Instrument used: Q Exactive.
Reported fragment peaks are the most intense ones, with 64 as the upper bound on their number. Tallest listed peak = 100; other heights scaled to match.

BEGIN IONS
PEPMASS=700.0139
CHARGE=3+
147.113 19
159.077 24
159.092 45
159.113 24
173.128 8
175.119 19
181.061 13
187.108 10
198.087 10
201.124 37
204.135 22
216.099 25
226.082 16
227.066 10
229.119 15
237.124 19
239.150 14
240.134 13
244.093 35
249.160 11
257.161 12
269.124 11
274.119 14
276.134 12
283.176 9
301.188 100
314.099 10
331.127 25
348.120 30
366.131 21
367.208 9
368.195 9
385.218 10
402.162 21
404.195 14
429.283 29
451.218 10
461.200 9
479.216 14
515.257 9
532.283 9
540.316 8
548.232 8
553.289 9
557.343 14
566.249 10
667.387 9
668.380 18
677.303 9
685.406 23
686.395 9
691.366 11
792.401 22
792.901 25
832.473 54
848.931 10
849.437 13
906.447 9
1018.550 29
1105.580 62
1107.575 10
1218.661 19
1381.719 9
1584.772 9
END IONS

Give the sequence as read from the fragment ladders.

The uncharged mass of the precursor at m/z 700.0139 (3+) is 2097.020 Da.

y ladder (C-terminus first), start = water + proton (19.018):
y1 147.113: +128.095 = K
y2 204.135: +57.022 = G
y3 301.188: +97.053 = P
y4 429.283: +128.095 = K
y5 557.343: +128.060 = Q
y6 685.406: +128.063 = Q
y7 832.473: +147.067 = F
y8 1018.550: +186.077 = W
y9 1105.580: +87.030 = S
y10 1218.661: +113.081 = L/I
y11 1381.719: +163.058 = Y
Interval from the last y ion to the full peptide (MH+): 716.31 = a gap of unknown composition

b ladder from the N-terminus, baseline proton = 1.007:
b2 159.077: +158.070 = possibly A + S, or G + T (order not shown)
b4 402.162: +243.085 = possibly D + Q, or E + N, or G + W (order not shown)

Between the cleavages of b 402.162 and y 1381.719, by the precursor mass: 315.15 = a gap of unknown composition

Sequence with mass gaps: {158.070}{243.085}{315.15}YLSWFQQKPGK. Each L may be isoleucine.

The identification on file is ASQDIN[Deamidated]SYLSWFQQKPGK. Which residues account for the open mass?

Gap 158.070 -> AS (158.069)
Gap 243.085 -> QD (243.086)
Gap 315.15 -> IN[Deamidated]S (315.143)
Calculated mass 2097.017 Da; observed 2097.020 Da.

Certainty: 99%
Peaks accounted for: y1 (147.113), y2 (204.135), y3 (301.188), y4 (429.283), y5 (557.343), y6 (685.406), y7 (832.473), y8 (1018.550), y9 (1105.580), y9++ (553.289), y10 (1218.661), y11 (1381.719), y11++ (691.366), y13++ (792.401), y14++ (848.931), y15++ (906.447), b2 (159.077), b4 (402.162), y2-NH3 (187.108), y3-H2O (283.176), y5-NH3 (540.316), y6-NH3 (668.380), b3-H2O (269.124), int. LS-CO (173.128), int. SQ-H2O (198.087), int. LS (201.124), int. SQ (216.099), int. DI (229.119), int. QD (244.093), int. QK (257.161), int. SW (274.119), int. FQ (276.134), int. SQD (331.127), int. N[Deamidated]SY-H2O (348.120), int. N[Deamidated]SY (366.131), int. QQK (385.218), int. FQQ (404.195), int. SYLS (451.218), int. IN[Deamidated]SY (479.216), int. FQQK (532.283), imm(W) (159.092), y13++ M+1 (792.901), y14++ M+1 (849.437)